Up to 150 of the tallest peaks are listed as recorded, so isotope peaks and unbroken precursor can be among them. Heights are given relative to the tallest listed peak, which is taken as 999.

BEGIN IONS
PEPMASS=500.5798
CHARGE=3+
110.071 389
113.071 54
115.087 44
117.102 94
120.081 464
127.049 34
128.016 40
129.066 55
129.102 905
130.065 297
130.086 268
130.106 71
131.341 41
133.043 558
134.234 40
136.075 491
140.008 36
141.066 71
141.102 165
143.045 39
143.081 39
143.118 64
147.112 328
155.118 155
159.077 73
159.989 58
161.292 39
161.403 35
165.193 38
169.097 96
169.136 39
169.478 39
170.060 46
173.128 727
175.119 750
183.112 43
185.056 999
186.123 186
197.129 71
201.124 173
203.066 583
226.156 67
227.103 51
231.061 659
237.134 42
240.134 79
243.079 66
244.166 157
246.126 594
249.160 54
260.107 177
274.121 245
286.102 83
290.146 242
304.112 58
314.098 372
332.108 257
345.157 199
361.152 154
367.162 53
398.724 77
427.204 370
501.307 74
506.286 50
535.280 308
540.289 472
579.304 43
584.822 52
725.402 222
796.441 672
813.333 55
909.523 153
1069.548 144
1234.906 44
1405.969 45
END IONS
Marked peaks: {"110.07": "immonium H", "133.04": "immonium C(cam)", "175.12": "y1", "203.07": "a2", "231.06": "b2", "290.15": "y2", "304.11": "a3", "314.10": "b3-H2O", "332.11": "b3", "345.16": "int C(+57.02)LA", "361.15": "int TVC(+57.02)", "398.72": "y6(2+)", "427.20": "y3", "535.28": "y8(2+)", "540.29": "y4", "725.40": "y5", "796.44": "y6", "909.52": "y7", "1069.55": "y8"}
Proposed peptide: DDTVC(+57.02)LAK(+57.02)LHDR, probability 90%
PTMs: carbamidomethylation on C5 and carbamidomethylation on K8 | Monoisotopic mass: 1498.7198 Da | Explained intensity: 44% | Bond coverage: 10 of 11 | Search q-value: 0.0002 | Protein match: Serotransferrin (TF, P02787) | Position in protein: 652-663 | Organism: Homo sapiens | Observed mass: 1498.718 Da | Order not fixed by the main ion series: none

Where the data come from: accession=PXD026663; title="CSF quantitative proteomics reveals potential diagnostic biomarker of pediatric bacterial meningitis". Sample origin: Homo sapiens. Proteolytic enzyme: trypsin. The mass spectrometer used for acquisition was Q Exactive. Processing: isotope clusters collapsed and converted to charge 1; other peaks left as measured.